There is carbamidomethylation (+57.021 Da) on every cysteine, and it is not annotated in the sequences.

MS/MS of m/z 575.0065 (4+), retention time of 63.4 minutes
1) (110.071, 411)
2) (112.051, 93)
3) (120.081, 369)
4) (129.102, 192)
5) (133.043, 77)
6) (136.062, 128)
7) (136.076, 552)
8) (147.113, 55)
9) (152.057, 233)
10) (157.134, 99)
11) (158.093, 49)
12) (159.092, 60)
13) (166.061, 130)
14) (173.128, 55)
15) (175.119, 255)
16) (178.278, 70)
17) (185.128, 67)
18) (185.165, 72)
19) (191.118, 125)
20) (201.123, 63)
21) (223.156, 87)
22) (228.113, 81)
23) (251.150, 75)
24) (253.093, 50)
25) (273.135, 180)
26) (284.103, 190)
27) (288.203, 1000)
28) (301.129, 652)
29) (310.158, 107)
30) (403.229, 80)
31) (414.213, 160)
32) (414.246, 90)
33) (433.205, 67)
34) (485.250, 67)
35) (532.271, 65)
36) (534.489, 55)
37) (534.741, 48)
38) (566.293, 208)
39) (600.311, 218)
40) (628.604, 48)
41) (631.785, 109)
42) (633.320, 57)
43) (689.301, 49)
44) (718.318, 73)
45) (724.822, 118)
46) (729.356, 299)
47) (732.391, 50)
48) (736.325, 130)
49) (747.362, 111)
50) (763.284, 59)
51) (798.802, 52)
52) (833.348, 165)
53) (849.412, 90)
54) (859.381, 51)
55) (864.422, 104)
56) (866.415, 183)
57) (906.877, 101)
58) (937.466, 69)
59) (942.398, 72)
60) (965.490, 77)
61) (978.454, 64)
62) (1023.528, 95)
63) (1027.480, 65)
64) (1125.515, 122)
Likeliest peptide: YHLAFGCADHCVHYYDLR
Match probability: 99%
Could also be: none
Modified residues: only the fixed ones
Formula: C103H141N29O28S2
Calculated mass: 2295.9942 Da
Precursor mass error: +1.2 ppm
Matched intensity: 64%
Protein: E3 ubiquitin-protein ligase COP1 (Cop1, Q9R1A8)
Organism: Mus musculus
Observed mass: 2295.997 Da
Residues the ladder does not order: Y1-H2, G6-C7
Fragment matches:
mz,ion
110.07,Imm-H
120.08,Imm-F
133.04,Imm-C(cam)
136.08,Imm-Y
157.13,internal-LA-CO
158.09,y1-NH3
175.12,y1
185.13,internal-LA
223.16,internal-HL-CO
251.15,internal-HL
253.09,internal-DH
273.14,a2
288.20,y2
301.13,b2
403.23,y3
414.21,b3
485.25,b4
566.29,y4
628.60,y15 3+
631.79,y9 2+
689.30,y10 2+
724.82,y11 2+
729.36,y5
833.35,y13 2+
866.42,y6
906.88,y14 2+
942.40,y15 2+
965.49,y7
1125.52,y8

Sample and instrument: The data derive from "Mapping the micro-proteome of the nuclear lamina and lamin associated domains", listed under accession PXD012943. Sampled organism(s): Mus musculus. Protease for the digest: trypsin. Acquisition: HCD on LTQ Orbitrap.